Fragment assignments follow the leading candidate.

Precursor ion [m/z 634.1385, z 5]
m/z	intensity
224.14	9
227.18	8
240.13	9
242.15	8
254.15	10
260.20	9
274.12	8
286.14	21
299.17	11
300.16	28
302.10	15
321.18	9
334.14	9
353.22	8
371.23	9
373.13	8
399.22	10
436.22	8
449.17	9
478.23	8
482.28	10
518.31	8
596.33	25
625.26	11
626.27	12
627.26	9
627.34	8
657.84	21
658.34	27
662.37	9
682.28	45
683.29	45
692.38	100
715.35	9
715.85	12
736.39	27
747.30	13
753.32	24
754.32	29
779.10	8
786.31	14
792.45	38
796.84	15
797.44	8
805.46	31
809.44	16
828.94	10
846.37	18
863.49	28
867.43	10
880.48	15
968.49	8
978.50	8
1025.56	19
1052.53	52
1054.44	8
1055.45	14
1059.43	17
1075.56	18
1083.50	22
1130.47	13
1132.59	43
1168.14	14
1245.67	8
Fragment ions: 482.28 -> y4 | 596.33 -> y5 | 792.45 -> y7 | 863.49 -> y8 | 978.50 -> y9 | 1075.56 -> y10 | 1132.59 -> y11 | 1245.67 -> y12 | 1025.56 -> y19++
Peptide: SIFGEDALANVSIEKPIHLGPDAPVNGHIR (0.90)
Modifications: none; Precursor mass error: -0.3 ppm; Share of listed intensity explained: 18%; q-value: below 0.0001; Protein: Coatomer subunit beta (copb1, A0A8C4H7M8); Protein positions: 899-928; Observed mass: 3165.656 Da; Residues whose order the peaks leave open: S1-V11, S12-H18, P24-V25, G27-R30

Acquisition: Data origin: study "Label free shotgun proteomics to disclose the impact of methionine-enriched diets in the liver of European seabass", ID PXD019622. Species sampled: Dicentrarchus labrax. Sample details: material: liver; time: 85 days of feeding. The peptides come from proteins digested with trypsin. Instrument: Q Exactive.